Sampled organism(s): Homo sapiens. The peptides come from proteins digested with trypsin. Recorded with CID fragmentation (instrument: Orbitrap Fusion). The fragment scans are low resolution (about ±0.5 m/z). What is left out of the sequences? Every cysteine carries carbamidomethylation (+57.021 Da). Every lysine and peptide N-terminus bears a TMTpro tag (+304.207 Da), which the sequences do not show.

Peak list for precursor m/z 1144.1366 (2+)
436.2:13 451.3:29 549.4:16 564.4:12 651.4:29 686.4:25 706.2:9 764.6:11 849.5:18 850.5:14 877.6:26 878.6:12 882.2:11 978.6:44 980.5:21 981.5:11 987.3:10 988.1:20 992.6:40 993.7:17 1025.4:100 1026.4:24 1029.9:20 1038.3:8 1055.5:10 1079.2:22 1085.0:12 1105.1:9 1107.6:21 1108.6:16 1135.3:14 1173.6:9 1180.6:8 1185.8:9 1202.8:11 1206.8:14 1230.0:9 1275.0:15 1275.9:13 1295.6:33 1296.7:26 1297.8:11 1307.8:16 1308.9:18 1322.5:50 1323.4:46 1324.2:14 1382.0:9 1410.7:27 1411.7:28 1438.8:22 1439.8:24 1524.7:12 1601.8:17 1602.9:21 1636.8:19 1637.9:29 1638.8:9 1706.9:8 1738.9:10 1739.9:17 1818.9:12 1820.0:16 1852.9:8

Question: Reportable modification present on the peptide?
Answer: No, nothing to report.

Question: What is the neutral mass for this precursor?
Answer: Multiplying (m/z − 1.00728) by 2 gives a neutral mass of 2286.259 Da.

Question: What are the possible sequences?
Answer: MLHYMTVDDLLSLK
How sure: 99%

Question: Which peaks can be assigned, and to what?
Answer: 436.2 b1; 451.3 y1; 549.4 b2; 564.4 y2; 651.4 y3; 686.4 b3; 764.6 y4; 849.5 b4; 877.6 y5; 878.6 y5 M+1; 980.5 b5; 981.5 b5 M+1; 992.6 y6; 993.7 y6 M+1; 1107.6 y7; 1108.6 y7 M+1; 1135.3 prec-H2O²⁺; 1180.6 b7; 1206.8 y8; 1295.6 b8; 1296.7 b8 M+1; 1307.8 y9; 1410.7 b9; 1411.7 b9 M+1; 1438.8 y10; 1601.8 y11; 1602.9 y11 M+1; 1636.8 b11; 1706.9 b12-NH3; 1738.9 y12; 1818.9 b13-H2O